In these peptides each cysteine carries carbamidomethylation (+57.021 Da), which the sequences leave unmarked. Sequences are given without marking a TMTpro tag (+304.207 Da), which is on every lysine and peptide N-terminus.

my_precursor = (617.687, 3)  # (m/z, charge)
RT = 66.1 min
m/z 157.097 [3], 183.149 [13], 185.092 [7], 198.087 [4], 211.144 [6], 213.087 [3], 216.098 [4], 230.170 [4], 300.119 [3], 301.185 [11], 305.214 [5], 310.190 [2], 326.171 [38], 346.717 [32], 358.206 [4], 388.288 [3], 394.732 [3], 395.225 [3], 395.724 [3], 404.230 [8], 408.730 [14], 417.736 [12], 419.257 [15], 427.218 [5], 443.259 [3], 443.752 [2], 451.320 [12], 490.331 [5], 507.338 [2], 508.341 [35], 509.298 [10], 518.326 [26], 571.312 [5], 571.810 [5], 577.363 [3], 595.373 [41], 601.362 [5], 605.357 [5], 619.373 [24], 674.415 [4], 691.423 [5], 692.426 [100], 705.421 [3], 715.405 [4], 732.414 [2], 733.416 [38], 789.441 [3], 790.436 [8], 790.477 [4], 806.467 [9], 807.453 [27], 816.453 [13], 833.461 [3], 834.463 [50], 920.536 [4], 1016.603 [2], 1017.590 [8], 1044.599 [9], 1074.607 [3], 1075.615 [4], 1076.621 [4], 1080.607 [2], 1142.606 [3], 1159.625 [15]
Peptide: NVTNTPIDPSGK (confidence 0.99)
Modified residues: only the fixed ones | Chemical formula: C68[13C]14H137N17[15N]4O26 | Intensity explained: 84% | Cleavages seen: 11 of 11 | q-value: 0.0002 | Protein: Signal-induced proliferation-associated 1-like protein 1 (SIPA1L1, O43166) | Residues: 820-831 | Organism: Homo sapiens | Stretches of unproven order: none
Peak labels:
* 157.097 = internal PS-CO
* 183.149 = internal PI-CO
* 185.092 = internal PS
* 198.087 = internal TN-H2O
* 211.144 = internal PI
* 213.087 = internal DP
* 216.098 = internal TN
* 300.119 = internal DPS
* 305.214 = intact tag
* 326.171 = internal PID
* 346.717 = y4^2
* 395.225 = y5-H2O^2
* 404.230 = y5^2
* 419.257 = b1
* 427.218 = internal TPID
* 451.320 = y1
* 490.331 = a2
* 508.341 = y2
* 509.298 = y7^2
* 518.326 = b2
* 577.363 = y3-H2O
* 595.373 = y3
* 601.362 = b3-H2O
* 619.373 = b3
* 674.415 = y4-H2O
* 692.426 = y4
* 705.421 = a4
* 715.405 = b4-H2O
* 733.416 = b4
* 789.441 = y5-H2O
* 806.467 = a5
* 807.453 = y5
* 816.453 = b5-H2O
* 834.463 = b5
* 920.536 = y6
* 1016.603 = a7
* 1017.590 = y7
* 1044.599 = b7
* 1142.606 = b8-NH3
* 1159.625 = b8

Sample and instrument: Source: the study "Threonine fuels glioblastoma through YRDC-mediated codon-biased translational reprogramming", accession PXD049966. The biological material was derived from Homo sapiens. Sample conditions: strain: GSC456; material: glioblastoma stem cells; health: glioblastoma; fraction: 04. For digestion, trypsin was used. Data were collected with HCD fragmentation on Orbitrap Fusion Lumos.